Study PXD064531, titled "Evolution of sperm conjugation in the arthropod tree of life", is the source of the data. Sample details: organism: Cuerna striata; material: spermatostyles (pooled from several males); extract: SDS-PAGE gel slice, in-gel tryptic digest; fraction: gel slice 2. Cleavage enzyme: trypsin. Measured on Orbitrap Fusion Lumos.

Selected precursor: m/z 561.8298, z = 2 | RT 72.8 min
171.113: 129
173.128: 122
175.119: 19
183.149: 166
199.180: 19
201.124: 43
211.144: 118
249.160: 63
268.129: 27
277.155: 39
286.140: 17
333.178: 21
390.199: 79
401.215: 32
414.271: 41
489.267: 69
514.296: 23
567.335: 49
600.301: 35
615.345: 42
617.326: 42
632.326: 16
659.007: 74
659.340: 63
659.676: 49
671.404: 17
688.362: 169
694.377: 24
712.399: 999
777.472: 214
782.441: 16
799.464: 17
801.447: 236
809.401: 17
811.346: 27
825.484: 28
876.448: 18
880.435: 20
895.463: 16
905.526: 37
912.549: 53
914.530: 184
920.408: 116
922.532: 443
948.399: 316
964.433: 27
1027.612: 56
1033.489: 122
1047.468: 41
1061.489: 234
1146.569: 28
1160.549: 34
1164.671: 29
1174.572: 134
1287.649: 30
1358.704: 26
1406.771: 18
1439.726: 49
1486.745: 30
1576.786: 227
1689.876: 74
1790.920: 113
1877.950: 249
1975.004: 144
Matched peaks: a2 173.128; y1 175.119; b2 201.124; y3 401.215; y4 514.296; y5 615.345; y6 712.399; y7 825.484; y8 922.532
Proposed sequence: TVPLPTLPER, probability 0.99
Mods: none
Calculated mass: 1121.6445 Da
Precursor mass error: +0.5 ppm
Intensity explained: 29%
Measured neutral mass: 1121.645 Da
Order not fixed by the main ion series: T1-V2, P8-E9